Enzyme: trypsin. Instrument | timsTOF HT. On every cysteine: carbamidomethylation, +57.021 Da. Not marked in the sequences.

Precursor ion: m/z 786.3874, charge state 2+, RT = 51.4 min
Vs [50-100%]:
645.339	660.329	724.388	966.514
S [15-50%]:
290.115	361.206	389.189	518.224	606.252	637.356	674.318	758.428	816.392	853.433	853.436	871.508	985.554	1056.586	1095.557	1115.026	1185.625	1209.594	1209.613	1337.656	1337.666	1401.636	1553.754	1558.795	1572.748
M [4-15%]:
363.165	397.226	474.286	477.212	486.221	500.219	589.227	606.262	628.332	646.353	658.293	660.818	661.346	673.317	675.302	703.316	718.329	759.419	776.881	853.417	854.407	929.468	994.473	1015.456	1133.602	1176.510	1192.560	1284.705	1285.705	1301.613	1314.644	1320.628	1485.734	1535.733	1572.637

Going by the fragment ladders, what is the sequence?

With m/z 786.3874 and charge 2+, the precursor has a neutral mass of 1570.760 Da.

y ions, from the C-terminus, starting at water plus a proton (19.018):
y? 361.206: +342.188 = a gap, perhaps R + W
y? 474.286: +113.080 = L/I
y? 637.356: +163.070 = Y
y? 724.388: +87.032 = S
y? 853.433: +129.045 = E
y? 966.514: +113.081 = L/I
y? 1095.557: +129.043 = E
y? 1209.594: +114.037 = N
y? 1337.656: +128.062 = Q
From the final y ion to the full peptide (MH+): 234.11 = a gap, perhaps A + Y, or F + S, or H + P

Start at 1.007 (a proton) and follow the b series from the N-terminus:
b? 363.165: +362.158 = a gap (residues unknown)
b? 477.212: +114.047 = N
b? 606.252: +129.040 = E

That gives <gap 234.11>QNELESYL<gap 342.188>; these steps do not settle the rest. Mass does not tell L from I, so L stands for either.

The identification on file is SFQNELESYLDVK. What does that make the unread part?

234.11 Da is SF, whose residues add up to 234.100.
342.188 Da is DVK, whose residues add up to 342.190.
The peptide's calculated mass is 1570.752 Da.

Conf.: near certain, 99%
Annotated peaks: 361.21 [y3+], 474.29 [y4+], 637.36 [y5+], 724.39 [y6+], 853.43 [y7+], 966.51 [y8+], 1095.56 [y9+], 1209.59 [y10+], 1337.66 [y11+], 363.17 [b3+], 477.21 [b4+], 606.25 [b5+], 1192.56 [y10-NH3+], 1320.63 [y11-NH3+], 660.33 [y11-H2O++], 660.82 [y11-NH3++], 589.23 [b5-NH3+], 486.22 [internal-NELE]